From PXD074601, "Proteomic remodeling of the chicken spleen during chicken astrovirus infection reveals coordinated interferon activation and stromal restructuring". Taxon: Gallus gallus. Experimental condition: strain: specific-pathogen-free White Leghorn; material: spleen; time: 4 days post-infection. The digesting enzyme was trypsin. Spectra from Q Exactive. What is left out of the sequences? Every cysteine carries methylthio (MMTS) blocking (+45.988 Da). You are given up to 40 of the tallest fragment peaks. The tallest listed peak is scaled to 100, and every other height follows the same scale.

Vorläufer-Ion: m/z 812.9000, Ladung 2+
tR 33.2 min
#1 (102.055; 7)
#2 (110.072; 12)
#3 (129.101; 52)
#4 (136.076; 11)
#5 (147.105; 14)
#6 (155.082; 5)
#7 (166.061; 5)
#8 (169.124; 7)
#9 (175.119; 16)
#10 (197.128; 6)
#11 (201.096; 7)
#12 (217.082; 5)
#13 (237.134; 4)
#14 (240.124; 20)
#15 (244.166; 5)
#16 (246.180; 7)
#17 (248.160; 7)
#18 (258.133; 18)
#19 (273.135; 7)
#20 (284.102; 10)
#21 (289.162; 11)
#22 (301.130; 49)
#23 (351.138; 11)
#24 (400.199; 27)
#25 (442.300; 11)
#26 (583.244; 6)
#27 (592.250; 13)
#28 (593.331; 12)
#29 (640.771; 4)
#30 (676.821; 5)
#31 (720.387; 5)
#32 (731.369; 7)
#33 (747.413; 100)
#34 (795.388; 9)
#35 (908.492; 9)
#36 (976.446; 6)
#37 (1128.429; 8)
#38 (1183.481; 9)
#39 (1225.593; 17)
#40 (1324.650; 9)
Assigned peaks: 246.180 = y2 +VK; 442.300 = y4 +PV; 908.492 = y8; 1225.593 = y11 +MAD; 1324.650 = y12 +V; 731.369 = y13++ +H; 301.130 = b2 +YH; 400.199 = b3 +V; 1183.481 = b10; 592.250 = b10++; 640.771 = b11++ +P; 129.101 = y1-H2O; 583.244 = b10-H2O++; 273.135 = a2; 110.072 = imm. H; 136.076 = imm. Y
Top candidate: YHVMADHNSQPVVK, probability 99%
Modifications: none
Molecular formula: C71H109N21O21S
Monoisotopic mass: 1623.7828 Da
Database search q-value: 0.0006
Organism: Gallus gallus
Residues whose order the peaks leave open: M4-D6, H7-Q10, V13-K14